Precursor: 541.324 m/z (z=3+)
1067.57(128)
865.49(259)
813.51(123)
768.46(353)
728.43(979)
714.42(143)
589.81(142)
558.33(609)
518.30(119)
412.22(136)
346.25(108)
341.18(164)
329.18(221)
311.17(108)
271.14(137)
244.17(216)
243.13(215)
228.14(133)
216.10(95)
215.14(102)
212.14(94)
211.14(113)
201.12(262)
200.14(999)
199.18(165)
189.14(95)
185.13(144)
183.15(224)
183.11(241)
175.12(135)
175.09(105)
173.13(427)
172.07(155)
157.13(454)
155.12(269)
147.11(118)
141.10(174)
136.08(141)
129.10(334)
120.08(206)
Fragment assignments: y1 at 147.11, y3 at 346.25, y5 at 558.33, y7 at 768.46, b2 at 185.13, y1-H2O at 129.10, y2-H2O at 200.14, y2-NH3 at 201.12, a2 at 157.13, int. LQS-H2O at 311.17, int. LQS at 329.18, int. PDK at 341.18, int. PDKA at 412.22
Best candidate: ALQSIIEVPIPDKAK [0.90]
Modifications: none | Molecular formula: C74H128N18O22 | Theoretical neutral mass: 1620.9451 Da | Protein match: Pyruvate:ferredoxin (Flavodoxin) oxidoreductase (nifJ, Q1Q552) | Protein positions: 615-629 | Species: Kuenenia stuttgartiensis | Measured neutral mass: 1620.950 Da

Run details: Species in the dataset: Candidatus Kuenenia stuttgartensis and Candidatus Brocadia sapporoensis. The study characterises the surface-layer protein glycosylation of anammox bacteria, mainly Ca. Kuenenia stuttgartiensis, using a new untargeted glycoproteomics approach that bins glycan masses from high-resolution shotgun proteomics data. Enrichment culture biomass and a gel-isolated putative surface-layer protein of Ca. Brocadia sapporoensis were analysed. Recorded for this sample: material: enrichment culture biomass. Cleaved with trypsin. MS instrument: Q Exactive | fragmentation: HCD.